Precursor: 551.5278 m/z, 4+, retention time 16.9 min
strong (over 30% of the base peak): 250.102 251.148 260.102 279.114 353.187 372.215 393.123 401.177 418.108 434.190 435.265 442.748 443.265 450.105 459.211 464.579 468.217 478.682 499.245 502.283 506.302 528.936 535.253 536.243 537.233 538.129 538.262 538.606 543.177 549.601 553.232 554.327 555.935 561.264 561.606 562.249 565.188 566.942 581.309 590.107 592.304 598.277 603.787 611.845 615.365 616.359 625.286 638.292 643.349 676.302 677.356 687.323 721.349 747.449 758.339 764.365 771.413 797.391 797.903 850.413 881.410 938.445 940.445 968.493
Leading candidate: HILAAHQIIHSC(cam)TESMVQK
Probability correct: 90%
Elemental formula: C94H155N29O28S2
Error: -9.8 ppm
Explained intensity: 18%
Cleavages seen: 8 of 18
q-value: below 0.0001
Measured neutral mass: 2202.082 Da
Order taken from the database: H1-I2, L3-A4, H6-Q7, I9-T13, M16-K19
Explained peaks:
| m/z | ion |
|---|---|
| 506.302 | b5 |
| 592.304 | y5 |
| 721.349 | y6 |
| 771.413 | b7 |
| 797.391 | b14-H2O^2+ |
| 435.265 | b4 |
| 251.148 | b2 |
| 442.748 | b8^2+ |
| 566.942 | b15^3+ |

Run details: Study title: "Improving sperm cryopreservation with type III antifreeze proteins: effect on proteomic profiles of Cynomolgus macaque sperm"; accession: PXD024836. Enzyme used for proteolysis: trypsin. Instrument of acquisition: timsTOF Pro.